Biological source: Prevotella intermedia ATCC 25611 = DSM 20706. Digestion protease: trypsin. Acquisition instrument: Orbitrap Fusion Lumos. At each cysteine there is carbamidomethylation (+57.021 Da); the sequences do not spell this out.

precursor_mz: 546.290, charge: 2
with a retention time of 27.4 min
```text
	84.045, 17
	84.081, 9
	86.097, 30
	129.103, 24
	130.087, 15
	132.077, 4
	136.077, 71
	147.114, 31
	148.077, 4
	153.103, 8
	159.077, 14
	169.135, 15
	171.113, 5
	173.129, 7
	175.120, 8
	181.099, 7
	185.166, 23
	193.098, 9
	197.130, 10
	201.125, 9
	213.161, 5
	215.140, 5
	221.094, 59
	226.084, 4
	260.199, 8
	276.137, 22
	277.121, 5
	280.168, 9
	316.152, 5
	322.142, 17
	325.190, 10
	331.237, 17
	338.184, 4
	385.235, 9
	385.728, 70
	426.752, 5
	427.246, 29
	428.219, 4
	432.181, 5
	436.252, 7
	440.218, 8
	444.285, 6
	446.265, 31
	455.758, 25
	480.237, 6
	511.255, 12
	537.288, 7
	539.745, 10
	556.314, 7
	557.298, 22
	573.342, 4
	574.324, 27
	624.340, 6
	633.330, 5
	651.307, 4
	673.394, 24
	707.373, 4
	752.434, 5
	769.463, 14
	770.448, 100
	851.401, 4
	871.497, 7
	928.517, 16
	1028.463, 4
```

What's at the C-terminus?
That is lysine (K).

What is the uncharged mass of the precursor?
1090.565 Da, obtained as 2 × (m/z − 1.00728).

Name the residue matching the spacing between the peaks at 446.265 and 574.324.
A residue mass of 128.059, that of glutamine (Q), matches the observed gap of 128.059.

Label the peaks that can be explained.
{"y1 +K": 147.114, "y2 +L": 260.199, "y3 +A": 331.237, "y4 +N[+0.9840]": 446.265, "y5 +Q": 574.324, "y6 +V": 673.394, "y7 +P": 770.448, "y7++": 385.728, "y8 +T": 871.497, "y8++": 436.252, "y9 +G": 928.517, "b2 +YG": 221.094, "b3 +T": 322.142, "y1-H2O": 129.103, "y1-NH3": 130.087, "y5-NH3": 557.298, "y8-H2O++": 427.246, "y9-H2O++": 455.758, "a2": 193.098, "prec-H2O++": 537.288, "internal GT": 159.077, "internal PV-CO": 169.135, "internal PV": 197.130, "internal PVQ": 325.190, "internal QN[+0.9840]AL": 428.219, "internal PVQN[+0.9840]": 440.218, "internal PVQN[+0.9840]A": 511.255, "internal PVQN[+0.9840]AL": 624.340, "imm(Q-NH3)": 84.045, "imm(K-NH3)": 84.081, "imm(L/I)": 86.097, "imm(Y)": 136.077}

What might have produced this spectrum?
YGTPVQN[+0.9840]ALK (secure, 99%)

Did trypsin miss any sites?
It has none.